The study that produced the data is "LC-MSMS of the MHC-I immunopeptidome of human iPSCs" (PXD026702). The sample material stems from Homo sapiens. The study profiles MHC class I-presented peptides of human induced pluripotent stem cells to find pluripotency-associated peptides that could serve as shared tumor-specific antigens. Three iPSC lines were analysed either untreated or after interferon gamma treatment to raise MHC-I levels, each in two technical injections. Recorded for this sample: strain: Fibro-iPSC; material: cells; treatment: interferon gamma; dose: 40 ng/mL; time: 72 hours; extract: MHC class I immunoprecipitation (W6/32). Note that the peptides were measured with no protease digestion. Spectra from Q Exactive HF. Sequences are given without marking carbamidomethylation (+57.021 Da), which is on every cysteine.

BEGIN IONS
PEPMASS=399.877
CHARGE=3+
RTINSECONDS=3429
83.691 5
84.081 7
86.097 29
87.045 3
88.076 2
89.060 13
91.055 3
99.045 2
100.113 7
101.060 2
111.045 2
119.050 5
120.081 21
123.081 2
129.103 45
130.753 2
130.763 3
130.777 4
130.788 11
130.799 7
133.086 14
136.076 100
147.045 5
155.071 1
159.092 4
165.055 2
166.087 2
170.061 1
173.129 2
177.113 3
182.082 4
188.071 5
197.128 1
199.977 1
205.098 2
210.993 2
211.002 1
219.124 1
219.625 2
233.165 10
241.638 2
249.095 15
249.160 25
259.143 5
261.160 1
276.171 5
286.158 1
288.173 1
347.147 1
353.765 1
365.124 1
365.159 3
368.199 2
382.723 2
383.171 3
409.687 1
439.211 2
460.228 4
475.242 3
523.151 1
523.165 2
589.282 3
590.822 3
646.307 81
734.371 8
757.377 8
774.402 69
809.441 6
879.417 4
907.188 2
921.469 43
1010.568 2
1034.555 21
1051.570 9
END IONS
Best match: YLFKGNNRW 99%
Mods: none | Formula: C57H80N16O13 | Theoretical neutral mass: 1196.6091 Da | Intensity explained: 64% | Cleavages seen: 7 of 8 | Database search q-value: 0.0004 | From protein: Clathrin heavy chain 1 (CLTC, Q00610) | Organism: Homo sapiens | Residues whose order the peaks leave open: N7-R8
Fragment ions:
* 136.076 = immonium Y
* 646.307 = y5
* 774.402 = y6
* 921.469 = y7
* 86.097 = immonium L/I
* 249.160 = a2
* 120.081 = immonium F
* 1034.555 = y8
* 233.165 = int(LF-CO)
* 757.377 = y6-NH3
* 84.081 = immonium K-NH3
* 276.171 = int(FK)
* 259.143 = b2-H2O
* 159.092 = immonium W
* 589.282 = y4
* 475.242 = y3
* 205.098 = y1
* 261.160 = int(LF)